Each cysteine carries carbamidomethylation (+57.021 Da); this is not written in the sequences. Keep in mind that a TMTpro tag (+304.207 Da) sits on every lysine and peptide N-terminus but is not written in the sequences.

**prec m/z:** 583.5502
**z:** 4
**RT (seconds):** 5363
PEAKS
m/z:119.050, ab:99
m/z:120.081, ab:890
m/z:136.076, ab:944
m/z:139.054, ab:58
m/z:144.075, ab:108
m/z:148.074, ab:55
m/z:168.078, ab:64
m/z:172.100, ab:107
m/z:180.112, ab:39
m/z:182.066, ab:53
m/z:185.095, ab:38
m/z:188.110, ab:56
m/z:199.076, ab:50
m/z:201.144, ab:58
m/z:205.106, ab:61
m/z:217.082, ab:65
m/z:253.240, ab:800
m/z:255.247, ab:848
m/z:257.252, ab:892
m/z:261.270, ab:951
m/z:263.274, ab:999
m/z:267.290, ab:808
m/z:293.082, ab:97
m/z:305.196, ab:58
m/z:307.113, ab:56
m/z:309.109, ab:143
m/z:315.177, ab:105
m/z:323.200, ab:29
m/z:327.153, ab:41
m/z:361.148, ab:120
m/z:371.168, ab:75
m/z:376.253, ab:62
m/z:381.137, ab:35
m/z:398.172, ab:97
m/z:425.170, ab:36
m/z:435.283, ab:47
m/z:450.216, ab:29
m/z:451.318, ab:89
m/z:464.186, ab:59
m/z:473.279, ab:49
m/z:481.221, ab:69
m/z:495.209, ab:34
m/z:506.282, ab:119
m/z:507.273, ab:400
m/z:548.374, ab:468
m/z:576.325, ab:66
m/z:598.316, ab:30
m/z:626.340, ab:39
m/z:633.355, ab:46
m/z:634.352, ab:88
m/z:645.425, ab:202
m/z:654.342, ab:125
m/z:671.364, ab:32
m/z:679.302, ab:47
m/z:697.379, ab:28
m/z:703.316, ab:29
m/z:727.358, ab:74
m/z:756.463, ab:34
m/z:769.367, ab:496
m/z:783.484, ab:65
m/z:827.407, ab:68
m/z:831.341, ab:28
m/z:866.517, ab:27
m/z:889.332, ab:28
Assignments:
120.081 imm F
136.076 imm Y
451.318 y1
507.273 b2
548.374 y2
626.340 a3
645.425 y3
654.342 b3
756.463 y4-NH3
769.367 b4
Ranked matches:
1) SDFDPGQDTYQQPPK [probable, 90%]
Mods: only the fixed ones
Formula: C91[13C]14H157N21[15N]4O34
Calculated mass: 2330.1676 Da
Mass error: +1.8 ppm
Share of listed intensity explained: 31%
Backbone bonds with an ion: 6 of 14
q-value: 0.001
Measured neutral mass: 2330.172 Da
Order taken from the database: S1-D2, P5-Q12

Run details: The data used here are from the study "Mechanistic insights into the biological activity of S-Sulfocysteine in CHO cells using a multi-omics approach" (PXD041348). The sample is from Cricetulus griseus. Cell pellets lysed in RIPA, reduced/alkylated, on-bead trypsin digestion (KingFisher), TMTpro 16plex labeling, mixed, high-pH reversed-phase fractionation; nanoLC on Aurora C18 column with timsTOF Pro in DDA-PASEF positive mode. The protein sample was treated with trypsin for digestion. Acquisition instrument: timsTOF Pro.